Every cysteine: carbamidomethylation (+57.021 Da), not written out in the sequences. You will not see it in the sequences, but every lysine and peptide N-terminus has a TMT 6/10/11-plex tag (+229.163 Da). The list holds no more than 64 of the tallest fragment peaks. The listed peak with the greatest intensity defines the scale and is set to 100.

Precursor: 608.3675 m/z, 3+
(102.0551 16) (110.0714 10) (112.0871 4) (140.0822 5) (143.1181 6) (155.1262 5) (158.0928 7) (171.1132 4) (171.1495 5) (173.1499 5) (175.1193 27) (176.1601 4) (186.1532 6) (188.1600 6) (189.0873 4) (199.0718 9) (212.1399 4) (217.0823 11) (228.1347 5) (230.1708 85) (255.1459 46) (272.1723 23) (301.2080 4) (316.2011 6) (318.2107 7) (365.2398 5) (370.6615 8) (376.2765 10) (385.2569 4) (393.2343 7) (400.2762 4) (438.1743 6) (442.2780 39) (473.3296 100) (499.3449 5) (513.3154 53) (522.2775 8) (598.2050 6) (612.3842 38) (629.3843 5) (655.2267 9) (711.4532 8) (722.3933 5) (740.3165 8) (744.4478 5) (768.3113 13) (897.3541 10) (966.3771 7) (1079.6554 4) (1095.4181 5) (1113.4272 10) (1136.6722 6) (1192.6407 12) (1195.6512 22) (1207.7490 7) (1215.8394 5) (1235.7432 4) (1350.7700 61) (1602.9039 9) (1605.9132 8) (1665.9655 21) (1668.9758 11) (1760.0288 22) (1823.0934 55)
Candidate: YESLKGVDPK
Reliability: almost certain
Modifications: only the fixed ones
Theoretical neutral mass: 1822.0809 Da
Error: -0.1 ppm
Explained intensity: 41%
Bond coverage: 8 of 9
Measured neutral mass: 1822.081 Da
Stretches of unproven order: S3-L4
Marked peaks:
102.0551	imm(E)
230.1708	tag ion
365.2398	a1
376.2765	y1
393.2343	b1
473.3296	y2
522.2775	b2
629.3843	int KGVD
722.3933	b4
744.4478	y5
1079.6554	b5
1136.6722	b6
1207.7490	a7
1235.7432	b7
1350.7700	b8
1823.0934	prec

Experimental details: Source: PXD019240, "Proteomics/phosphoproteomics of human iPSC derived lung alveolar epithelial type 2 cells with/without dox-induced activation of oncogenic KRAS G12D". Source organism: Homo sapiens. Recorded for this sample: strain: iPSC line with NKX2-1 GFP and SFTPC tdTomato reporters; material: iPSC-derived alveolar epithelial type 2 cells; genotype: doxycycline-inducible KRAS G12D in AAVS1; extract: whole proteome; tmt mix: doxycycline vs vehicle. Digestion was done with trypsin. Spectra from Q Exactive HF-X. Where isotope peaks gave a fragment's charge, it was converted to its singly charged m/z.